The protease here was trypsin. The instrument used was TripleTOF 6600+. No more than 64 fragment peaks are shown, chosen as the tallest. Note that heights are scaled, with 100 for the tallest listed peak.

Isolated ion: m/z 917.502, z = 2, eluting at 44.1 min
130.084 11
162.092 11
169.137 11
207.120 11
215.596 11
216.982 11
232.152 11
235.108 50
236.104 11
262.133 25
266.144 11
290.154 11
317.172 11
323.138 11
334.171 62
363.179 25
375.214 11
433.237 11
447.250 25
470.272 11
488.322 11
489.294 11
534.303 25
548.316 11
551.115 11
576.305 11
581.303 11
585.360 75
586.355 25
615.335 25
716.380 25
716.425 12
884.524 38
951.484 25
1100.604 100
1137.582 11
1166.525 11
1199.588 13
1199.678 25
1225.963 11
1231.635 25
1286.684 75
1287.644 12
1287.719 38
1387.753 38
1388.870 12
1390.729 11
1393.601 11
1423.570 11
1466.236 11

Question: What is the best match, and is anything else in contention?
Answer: {"SFVLTSVSEWLPLLDK": "99%"}

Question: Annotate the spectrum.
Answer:
130.084  y1-17
235.108  b2
334.171  b3
548.316  b5
585.360  y5
884.524  y7
1100.604  y9
1199.678  y10
1231.635  b11-18
1286.684  y11
1387.753  y12

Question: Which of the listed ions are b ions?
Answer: b2, b3 and b5.

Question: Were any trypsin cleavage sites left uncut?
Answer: No missed cleavages.